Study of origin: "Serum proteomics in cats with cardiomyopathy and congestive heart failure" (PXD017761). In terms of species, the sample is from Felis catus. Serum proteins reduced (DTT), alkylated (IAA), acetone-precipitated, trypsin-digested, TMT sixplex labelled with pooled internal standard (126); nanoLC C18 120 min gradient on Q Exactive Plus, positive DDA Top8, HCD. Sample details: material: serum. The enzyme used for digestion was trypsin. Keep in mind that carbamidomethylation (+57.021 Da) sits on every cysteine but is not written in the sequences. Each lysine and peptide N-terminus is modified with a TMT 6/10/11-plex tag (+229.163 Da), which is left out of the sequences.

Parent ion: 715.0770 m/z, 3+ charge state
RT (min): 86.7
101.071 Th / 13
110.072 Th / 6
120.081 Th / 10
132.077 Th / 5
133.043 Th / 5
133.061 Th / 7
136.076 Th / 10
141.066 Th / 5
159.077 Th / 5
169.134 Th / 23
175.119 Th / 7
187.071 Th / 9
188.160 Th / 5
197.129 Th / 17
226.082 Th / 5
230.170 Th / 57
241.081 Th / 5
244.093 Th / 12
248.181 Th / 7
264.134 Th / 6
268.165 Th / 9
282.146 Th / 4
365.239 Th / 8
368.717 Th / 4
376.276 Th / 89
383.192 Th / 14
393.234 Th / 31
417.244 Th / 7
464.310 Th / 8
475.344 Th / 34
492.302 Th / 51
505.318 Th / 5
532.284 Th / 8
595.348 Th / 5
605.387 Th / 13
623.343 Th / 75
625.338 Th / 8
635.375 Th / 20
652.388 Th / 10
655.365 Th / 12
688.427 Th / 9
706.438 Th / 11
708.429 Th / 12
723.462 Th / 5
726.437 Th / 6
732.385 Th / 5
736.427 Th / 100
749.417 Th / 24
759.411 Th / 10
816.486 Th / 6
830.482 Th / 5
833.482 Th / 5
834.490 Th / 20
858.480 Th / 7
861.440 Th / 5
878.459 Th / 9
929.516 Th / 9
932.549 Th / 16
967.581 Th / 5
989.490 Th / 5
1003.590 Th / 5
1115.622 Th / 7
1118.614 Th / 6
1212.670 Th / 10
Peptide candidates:
#1 YVLTQPPSVAVNLGQTAR (confidence 99%)
Modified residues: only the fixed ones
Formula: C93[13C]4H160N25[15N]O28
Error: +4.3 ppm
Share of listed intensity explained: 34%
Source protein: Ig lambda variable (A0A291NH87)
Position in protein: 21-38
Annotation: 175.119 y1, 532.284 y5, 759.411 y7, 858.480 y8, 929.516 y9, 1212.670 y12, 655.365 y13++, 393.234 b1, 492.302 b2, 605.387 b3, 706.438 b4, 834.490 b5, 1115.622 b8, 688.427 b4-H2O, 816.486 b5-H2O, 365.239 a1, 464.310 a2, 264.134 internal PPS-H2O, 282.146 internal PPS, 101.071 imm Q, 136.076 imm Y, 230.170 whole tag